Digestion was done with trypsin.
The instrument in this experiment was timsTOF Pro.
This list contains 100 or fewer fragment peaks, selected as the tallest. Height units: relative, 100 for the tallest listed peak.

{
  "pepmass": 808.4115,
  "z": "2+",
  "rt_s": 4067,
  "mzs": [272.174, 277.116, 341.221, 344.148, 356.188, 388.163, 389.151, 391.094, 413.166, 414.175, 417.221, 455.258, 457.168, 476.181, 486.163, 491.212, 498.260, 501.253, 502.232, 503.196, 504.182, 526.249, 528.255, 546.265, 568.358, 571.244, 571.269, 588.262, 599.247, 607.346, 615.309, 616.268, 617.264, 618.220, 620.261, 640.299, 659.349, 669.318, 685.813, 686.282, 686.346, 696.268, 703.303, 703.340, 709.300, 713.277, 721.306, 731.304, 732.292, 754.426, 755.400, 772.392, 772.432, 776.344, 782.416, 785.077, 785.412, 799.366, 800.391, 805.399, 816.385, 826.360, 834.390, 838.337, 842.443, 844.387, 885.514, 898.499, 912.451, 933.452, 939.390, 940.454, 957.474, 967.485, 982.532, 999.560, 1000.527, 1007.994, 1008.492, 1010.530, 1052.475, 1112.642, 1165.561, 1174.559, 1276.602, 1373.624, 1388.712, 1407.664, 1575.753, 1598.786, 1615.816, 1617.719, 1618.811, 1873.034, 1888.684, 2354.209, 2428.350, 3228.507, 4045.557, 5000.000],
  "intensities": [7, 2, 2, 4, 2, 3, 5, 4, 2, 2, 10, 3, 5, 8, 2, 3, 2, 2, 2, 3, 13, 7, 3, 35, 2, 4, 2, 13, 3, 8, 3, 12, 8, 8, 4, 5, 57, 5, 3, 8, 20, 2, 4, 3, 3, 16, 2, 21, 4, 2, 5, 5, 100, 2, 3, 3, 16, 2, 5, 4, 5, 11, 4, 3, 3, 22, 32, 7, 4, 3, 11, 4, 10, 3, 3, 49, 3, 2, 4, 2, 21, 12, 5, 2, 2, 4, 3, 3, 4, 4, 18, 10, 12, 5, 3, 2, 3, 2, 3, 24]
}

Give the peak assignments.
417.22 [y3]; 546.27 [y4]; 659.35 [y5]; 772.43 [y6]; 885.51 [y7]; 999.56 [y8]; 1112.64 [y9]; 344.15 [b3]; 504.18 [b4]; 617.26 [b5]; 731.30 [b6]; 844.39 [b7]; 957.47 [b8]; 528.26 [y4-18]; 754.43 [y6-18]; 755.40 [y6-17]; 982.53 [y8-17]; 486.16 [b4-18]; 599.25 [b5-18]; 940.45 [b8-17]; 476.18 [a4]; 1615.82 [parent]; 341.22 [internal LNI]; 388.16 [internal C[Carbamidomethyl]LN]; 389.15 [internal DC[Carbamidomethyl]L]; 391.09 [internal DDC[Carbamidomethyl]]; 501.25 [internal C[Carbamidomethyl]LNI]; 503.20 [internal DC[Carbamidomethyl]LN]

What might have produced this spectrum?
LDDC[Carbamidomethyl]LNILIENQR 0.99

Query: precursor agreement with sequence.
The calculated value is m/z 808.4091, and the resulting error is +3.0 ppm.

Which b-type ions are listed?
b3, b4, b5, b6, b7 and b8.

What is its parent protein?
Beta'-coat protein (B5AH80), residues 770 to 782; number of other genes with the same peptide: 2.